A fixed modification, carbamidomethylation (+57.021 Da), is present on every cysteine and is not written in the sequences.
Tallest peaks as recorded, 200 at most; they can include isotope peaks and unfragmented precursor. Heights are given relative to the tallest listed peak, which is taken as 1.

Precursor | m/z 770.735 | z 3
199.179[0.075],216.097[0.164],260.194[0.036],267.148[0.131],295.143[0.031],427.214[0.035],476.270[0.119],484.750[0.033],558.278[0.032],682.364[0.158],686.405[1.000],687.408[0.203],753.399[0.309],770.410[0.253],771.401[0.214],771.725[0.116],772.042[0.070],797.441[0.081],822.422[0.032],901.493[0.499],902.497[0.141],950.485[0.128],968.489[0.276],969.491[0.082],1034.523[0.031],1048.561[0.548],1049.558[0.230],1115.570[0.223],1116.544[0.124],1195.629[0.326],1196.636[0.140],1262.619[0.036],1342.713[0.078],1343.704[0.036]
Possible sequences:
1. AVHGFGLASQFFFSQPLSELK - fairly high
Mods: none | Monoisotopic mass: 2309.1845 Da | Explained intensity: 85% | Protein match: Penicillin-binding protein 1B (mrcB, Q88DY5) | Position in protein: 278-298 | Precursor neutral mass: 2309.183 Da | Order not fixed by the main ion series: A1-L7, S9-Q10, S14-Q15, P16-L17, S18-E19, L20-K21
What each peak is:
216.097 internal-SQ
260.194 y2+
267.148 internal-FF-CO
295.143 internal-FF
427.214 internal-PLSE
476.270 y4+
484.750 b10++
558.278 b11++
682.364 b7+
686.405 y6+
687.408 y6+ iso1
753.399 b8+
797.441 y7-NH3+
822.422 b9-H2O+
901.493 y8+
902.497 y8+ iso1
950.485 b10-H2O+
968.489 b10+
969.491 b10+ iso1
1048.561 y9+
1049.558 y9+ iso1
1115.570 b11+
1195.629 y10+
1196.636 y10+ iso1
1262.619 b12+
1342.713 y11+

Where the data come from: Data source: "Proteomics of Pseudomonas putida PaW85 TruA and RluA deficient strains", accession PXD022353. Biological source: Pseudomonas putida KT2440. Recorded for this sample: strain: PaW85 (KT2440 isogenic); material: whole cells; genotype: wild type; medium: M9 glucose + casamino acids; time: mid-log phase. Enzymatic digestion was performed using trypsin. MS used: LTQ Orbitrap XL.